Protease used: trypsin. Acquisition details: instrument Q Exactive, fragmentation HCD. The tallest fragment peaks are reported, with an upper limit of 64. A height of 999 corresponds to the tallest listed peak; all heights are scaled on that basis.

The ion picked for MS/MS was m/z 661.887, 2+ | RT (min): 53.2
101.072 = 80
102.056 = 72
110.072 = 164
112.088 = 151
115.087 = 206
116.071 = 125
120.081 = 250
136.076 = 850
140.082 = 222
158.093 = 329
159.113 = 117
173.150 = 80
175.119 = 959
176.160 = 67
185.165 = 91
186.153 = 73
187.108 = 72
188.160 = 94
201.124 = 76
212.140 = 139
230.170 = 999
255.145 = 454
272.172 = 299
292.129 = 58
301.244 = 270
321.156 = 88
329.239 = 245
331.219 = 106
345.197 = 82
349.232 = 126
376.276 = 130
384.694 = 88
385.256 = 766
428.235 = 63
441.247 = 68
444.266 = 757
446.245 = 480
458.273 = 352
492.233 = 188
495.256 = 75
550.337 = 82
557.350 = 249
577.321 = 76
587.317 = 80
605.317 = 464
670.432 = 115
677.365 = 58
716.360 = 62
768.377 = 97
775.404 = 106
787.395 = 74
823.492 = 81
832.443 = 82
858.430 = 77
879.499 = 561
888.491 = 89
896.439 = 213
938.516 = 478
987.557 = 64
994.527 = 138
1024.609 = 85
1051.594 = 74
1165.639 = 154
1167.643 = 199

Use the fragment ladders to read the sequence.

The 2+ precursor ion, m/z 661.887, has neutral mass 1321.759 Da.

Take water plus a proton (19.018) as the start and read the y series from the C-terminus:
y1 175.119: +156.101 = R
y2 272.172: +97.053 = P
y3 385.256: +113.084 = L/I
y? 879.499: +494.243 = a gap (residues unknown)
y? 994.527: +115.028 = D
Spacing between the final y ion and MH+: 328.24 = V with the terminal +229.16

Stepping through the b ions from the N-terminus, beginning from a proton (1.007):
b1 329.239: +328.232 = V with the terminal +229.16
b2 444.266: +115.027 = D
b3 557.350: +113.084 = L/I
b4 670.432: +113.082 = L/I
b5 823.492: +153.060 = H(+15.99)
b6 938.516: +115.024 = D
b7 1051.594: +113.078 = L/I
How far from the last b ion to MH+ minus water? 253.16 = a gap that could be P + R

The matching sequence is [TMT6plex]-VDLIH[Oxidation]DLPR, which has a calculated mass of 1321.756 Da. The steps do not tell L from I, so the letters chosen there are not shown by the ladders.

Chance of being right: 0.90
Matched peaks: 175.119: y1; 272.172: y2; 385.256: y3; 879.499: y7; 994.527: y8; 329.239: b1; 444.266: b2; 557.350: b3; 670.432: b4; 823.492: b5; 938.516: b6; 1051.594: b7; 158.093: y1-17; 255.145: y2-17; 301.244: a1; 495.256: DLIH[Oxidation] internal; 110.072: Imm-H; 112.088: Imm-R-17; 230.170: cleaved tag